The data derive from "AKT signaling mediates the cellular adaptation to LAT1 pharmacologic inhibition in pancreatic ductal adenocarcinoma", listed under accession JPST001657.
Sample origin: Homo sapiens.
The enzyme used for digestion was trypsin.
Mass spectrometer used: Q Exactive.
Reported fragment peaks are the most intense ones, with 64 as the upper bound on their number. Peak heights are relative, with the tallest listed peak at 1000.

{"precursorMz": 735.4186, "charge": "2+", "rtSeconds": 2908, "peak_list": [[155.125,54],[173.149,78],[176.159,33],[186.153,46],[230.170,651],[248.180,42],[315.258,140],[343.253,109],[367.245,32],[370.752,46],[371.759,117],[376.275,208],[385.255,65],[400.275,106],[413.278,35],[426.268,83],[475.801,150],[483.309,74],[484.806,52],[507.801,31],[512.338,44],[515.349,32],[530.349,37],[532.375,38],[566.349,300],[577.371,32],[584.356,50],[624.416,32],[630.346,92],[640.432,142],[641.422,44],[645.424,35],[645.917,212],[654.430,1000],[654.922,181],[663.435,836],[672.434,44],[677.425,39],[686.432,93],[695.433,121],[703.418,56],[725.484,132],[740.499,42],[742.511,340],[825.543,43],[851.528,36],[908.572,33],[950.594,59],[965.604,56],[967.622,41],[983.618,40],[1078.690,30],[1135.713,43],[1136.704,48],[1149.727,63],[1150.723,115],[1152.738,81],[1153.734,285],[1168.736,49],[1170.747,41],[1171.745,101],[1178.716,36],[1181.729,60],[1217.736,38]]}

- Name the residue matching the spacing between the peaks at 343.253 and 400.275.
  Subtraction gives 57.022, which matches the residue mass of glycine (G) (57.021).

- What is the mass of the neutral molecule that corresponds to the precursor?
  1468.823 Da, obtained as 2 × (m/z − 1.00728).

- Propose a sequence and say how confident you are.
  (+229.16)-LGM(+15.99)T(+79.97)PIRK(+229.16) - very high

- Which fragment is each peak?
  376.275  y(1)
532.375  y(2)
742.511  y(4)
371.759  y(4)^2+
343.253  b(1)
400.275  b(2)
515.349  y(2)-NH3
725.484  y(4)-NH3
825.543  y(5)-H3PO4
413.278  y(5)-H3PO4^2+
483.309  b(3)-CH4SO
630.346  b(4)-H3PO4
315.258  a(1)
686.432  prec-H3PO4^2+
703.418  prec-CH4SO^2+
367.245  PIR internal
230.170  intact tag

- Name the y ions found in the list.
  y1, y2 and y4.

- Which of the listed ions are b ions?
  b1 and b2.